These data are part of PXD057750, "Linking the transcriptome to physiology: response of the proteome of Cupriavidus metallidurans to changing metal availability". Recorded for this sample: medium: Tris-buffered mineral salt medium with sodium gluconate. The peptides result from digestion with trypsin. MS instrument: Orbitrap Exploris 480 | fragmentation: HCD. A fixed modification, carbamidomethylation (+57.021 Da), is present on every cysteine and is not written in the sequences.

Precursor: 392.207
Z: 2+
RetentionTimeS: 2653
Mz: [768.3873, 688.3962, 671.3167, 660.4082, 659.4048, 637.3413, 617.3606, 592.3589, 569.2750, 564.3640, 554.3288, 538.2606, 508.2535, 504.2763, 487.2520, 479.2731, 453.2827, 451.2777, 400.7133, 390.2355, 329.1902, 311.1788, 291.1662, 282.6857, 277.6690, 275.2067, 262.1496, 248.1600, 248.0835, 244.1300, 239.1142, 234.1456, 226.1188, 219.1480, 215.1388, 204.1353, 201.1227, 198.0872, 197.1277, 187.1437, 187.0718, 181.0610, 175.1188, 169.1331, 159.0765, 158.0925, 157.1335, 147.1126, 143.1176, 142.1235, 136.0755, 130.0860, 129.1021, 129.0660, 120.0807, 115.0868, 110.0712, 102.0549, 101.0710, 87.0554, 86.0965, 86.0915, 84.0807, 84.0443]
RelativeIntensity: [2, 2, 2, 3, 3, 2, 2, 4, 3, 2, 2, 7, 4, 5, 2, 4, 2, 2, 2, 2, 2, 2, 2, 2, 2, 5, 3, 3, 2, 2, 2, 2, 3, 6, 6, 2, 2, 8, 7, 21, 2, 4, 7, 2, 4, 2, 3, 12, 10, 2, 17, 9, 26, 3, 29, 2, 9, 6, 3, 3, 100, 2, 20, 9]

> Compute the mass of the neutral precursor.
Computed: 782.399 Da. Method: (m/z − 1.00728) × 2.

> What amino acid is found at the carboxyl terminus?
The residue is lysine (K).

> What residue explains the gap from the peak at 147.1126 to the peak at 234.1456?
The observed gap, 87.0330, agrees with the residue mass of serine (S), 87.0320.

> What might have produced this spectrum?
TLMFGSK
Match confidence: 95%

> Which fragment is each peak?
84.0807: imm(K-NH3), 86.0965: imm(L/I), 120.0807: imm(F), 129.1021: y1-H2O, 130.0860: y1-NH3, 147.1126: y1, 187.1437: a2, 197.1277: b2-H2O, 215.1388: b2, 234.1456: y2, 291.1662: y3, 569.2750: y5

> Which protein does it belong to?
UspA, universal stress protein (Tn6050) (uspA11, Q1LEG3), residues 265 to 271.

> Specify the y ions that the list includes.
y1, y2, y3 and y5.

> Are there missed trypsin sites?
No missed cleavages.

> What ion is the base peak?
Ion imm(L/I) is the peak at m/z 86.0965: the immonium ion of leucine or isoleucine.